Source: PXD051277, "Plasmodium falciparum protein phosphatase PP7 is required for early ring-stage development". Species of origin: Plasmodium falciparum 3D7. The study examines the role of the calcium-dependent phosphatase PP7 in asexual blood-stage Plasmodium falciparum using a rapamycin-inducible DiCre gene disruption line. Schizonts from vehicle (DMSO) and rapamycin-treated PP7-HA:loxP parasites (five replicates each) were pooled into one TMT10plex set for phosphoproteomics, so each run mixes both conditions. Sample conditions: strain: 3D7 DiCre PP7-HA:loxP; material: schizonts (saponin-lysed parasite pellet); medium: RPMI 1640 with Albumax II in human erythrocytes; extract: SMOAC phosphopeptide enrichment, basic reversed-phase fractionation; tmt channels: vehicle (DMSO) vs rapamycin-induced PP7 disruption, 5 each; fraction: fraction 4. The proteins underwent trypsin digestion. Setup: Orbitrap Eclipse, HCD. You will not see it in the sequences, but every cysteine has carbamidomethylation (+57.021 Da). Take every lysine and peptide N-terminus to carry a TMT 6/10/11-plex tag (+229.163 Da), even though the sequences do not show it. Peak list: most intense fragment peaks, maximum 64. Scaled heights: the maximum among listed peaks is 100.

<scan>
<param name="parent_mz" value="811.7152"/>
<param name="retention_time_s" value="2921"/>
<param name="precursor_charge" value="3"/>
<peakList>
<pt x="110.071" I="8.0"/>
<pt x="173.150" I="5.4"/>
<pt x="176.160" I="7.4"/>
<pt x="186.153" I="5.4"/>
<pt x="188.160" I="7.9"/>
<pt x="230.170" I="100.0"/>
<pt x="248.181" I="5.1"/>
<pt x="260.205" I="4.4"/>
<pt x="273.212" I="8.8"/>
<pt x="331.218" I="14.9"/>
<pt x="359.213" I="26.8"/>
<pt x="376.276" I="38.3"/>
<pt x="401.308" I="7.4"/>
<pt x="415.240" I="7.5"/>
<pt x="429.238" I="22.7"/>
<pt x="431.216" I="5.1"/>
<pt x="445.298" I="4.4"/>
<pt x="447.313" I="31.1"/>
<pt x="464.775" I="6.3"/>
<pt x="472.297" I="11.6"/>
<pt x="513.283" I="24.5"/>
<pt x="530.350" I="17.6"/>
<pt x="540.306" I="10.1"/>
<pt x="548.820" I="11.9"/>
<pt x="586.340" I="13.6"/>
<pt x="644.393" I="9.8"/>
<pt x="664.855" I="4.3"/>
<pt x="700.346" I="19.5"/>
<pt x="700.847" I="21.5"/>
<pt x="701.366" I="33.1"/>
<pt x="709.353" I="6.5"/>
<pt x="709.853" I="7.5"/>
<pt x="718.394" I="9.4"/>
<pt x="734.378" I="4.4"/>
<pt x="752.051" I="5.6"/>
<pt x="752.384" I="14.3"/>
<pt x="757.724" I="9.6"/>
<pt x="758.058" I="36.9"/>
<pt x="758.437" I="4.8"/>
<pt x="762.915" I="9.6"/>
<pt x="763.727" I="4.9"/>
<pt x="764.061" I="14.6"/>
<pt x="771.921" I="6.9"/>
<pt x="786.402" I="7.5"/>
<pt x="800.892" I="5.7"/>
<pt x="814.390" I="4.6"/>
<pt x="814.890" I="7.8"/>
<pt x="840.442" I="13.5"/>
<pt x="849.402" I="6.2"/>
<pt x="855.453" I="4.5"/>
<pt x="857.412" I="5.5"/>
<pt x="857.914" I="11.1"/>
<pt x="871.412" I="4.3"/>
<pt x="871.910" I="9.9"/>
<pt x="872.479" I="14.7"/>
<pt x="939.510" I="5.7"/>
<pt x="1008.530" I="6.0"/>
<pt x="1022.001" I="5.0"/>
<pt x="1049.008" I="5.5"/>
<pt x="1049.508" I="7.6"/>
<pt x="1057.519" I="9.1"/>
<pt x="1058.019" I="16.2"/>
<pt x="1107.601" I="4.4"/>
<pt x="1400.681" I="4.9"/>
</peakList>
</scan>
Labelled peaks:
230.17: cleaved tag
331.22: a1
359.21: b1
376.28: y1
429.24: b5++
447.31: y2
472.30: b2
513.28: b7-H3PO4++
530.35: y3-CH4SO
586.34: b3
644.39: y4-CH4SO
700.35: b10-H3PO4++
700.85: b10-H3PO4++ isotope
701.37: b4
758.44: y5-CH4SO
814.39: b12-H3PO4++
814.89: b12-H3PO4++ isotope
840.44: b5-NH3
871.41: b13-H3PO4++
872.48: y6-CH4SO
939.51: b6-NH3
Plausible peptides:
* ELNDRVS(+79.97)VCDNNNM(+15.99)AK | very high
Modifications: phosphorylation on S7 and oxidation on M14
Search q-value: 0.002
Source protein: Uncharacterized protein (PF3D7_1104300, Q8IIV9)
Protein positions: 905-920
Organism: Plasmodium falciparum
Precursor neutral mass: 2432.124 Da